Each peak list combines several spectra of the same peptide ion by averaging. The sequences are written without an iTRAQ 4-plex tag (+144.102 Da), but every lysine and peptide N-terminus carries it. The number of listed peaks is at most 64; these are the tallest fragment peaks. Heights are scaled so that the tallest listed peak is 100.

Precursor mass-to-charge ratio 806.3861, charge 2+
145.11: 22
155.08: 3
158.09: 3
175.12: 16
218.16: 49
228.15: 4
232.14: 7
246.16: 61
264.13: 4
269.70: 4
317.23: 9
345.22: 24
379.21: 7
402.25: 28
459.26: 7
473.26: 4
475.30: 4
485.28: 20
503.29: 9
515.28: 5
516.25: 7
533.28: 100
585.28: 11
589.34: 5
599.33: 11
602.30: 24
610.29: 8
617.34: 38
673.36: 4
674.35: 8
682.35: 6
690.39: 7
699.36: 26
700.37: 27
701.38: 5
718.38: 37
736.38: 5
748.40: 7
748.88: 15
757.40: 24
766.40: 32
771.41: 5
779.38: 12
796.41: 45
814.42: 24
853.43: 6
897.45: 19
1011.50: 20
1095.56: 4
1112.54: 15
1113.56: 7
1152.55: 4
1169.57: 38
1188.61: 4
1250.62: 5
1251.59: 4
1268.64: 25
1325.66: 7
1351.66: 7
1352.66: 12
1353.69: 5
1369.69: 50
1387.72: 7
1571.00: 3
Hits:
  TVGTNTPPS[+79.9663]PGFGR (near certain, 99%)
PTMs: phosphorylation on S9
Calculated mass: 1610.7576 Da
Bonds covered: 10 of 13
Protein: Tensin-1 (Tns1, E9Q0S6)
Residues: 1338-1351
Organism: Mus musculus
Order not shown by the fragments: P7-S9, P10-G11
Peaks accounted for:
- intact tag, 145.11
- PG internal, 155.08
- y1-NH3, 158.09
- y1, 175.12
- a1, 218.16
- y2, 232.14
- b1, 246.16
- a2, 317.23
- b2, 345.22
- y3, 379.21
- b3, 402.25
- a4, 475.30
- b4-H2O, 485.28
- b4, 503.29
- y5-NH3, 516.25
- y5, 533.28
- a5, 589.34
- b5-H2O, 599.33
- y6-H3PO4, 602.30
- b5, 617.34
- a6, 690.39
- y7-H3PO4, 699.36
- b6-H2O, 700.37
- b6-H2O+i, 701.38
- b6, 718.38
- precursor-H3PO4²⁺, 757.40
- y8-H3PO4, 796.41
- y9-H3PO4, 897.45
- y10-H3PO4, 1011.50
- y11-H3PO4, 1112.54
- y11-H3PO4+i, 1113.56
- y12-H3PO4, 1169.57
- y13-H3PO4, 1268.64

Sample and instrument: Sample from Mus musculus. Fragmentation technique: HCD.